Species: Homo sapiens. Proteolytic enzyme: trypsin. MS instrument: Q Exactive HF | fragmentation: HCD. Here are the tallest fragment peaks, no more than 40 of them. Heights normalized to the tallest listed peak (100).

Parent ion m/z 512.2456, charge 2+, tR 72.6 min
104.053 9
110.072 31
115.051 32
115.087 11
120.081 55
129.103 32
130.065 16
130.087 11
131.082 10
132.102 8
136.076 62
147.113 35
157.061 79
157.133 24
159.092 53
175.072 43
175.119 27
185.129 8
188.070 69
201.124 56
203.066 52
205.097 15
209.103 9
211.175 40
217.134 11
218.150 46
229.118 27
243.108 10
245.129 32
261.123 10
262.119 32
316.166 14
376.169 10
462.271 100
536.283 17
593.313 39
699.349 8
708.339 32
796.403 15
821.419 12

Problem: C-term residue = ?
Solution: Lysine, i.e. K.

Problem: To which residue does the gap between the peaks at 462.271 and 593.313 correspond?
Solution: The spacing comes out at 131.042. That corresponds to methionine (M), residue mass 131.040.

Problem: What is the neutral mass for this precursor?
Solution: 1022.477 Da = 2 × (m/z − 1.00728).

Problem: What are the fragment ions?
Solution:
- y1 +K, 147.11
- y2 +A, 218.15
- y4 +PF, 462.27
- y5 +M, 593.31
- y6 +D, 708.34
- y7 +L, 821.42
- b2 +SD, 203.07
- y1-18, 129.10
- y1-17, 130.09
- y2-17, 201.12
- a2, 175.07
- int. PF-28, 217.13
- int. DL, 229.12
- int. PF, 245.13
- int. PFA, 316.17
- int. MPF, 376.17
- Imm-M, 104.05
- Imm-F, 120.08

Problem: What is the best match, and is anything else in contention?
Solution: SDLDMPFAK 0.99

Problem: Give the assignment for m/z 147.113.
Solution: The signal at m/z 147.113 is annotated y1: the last residue (K), charge 1+.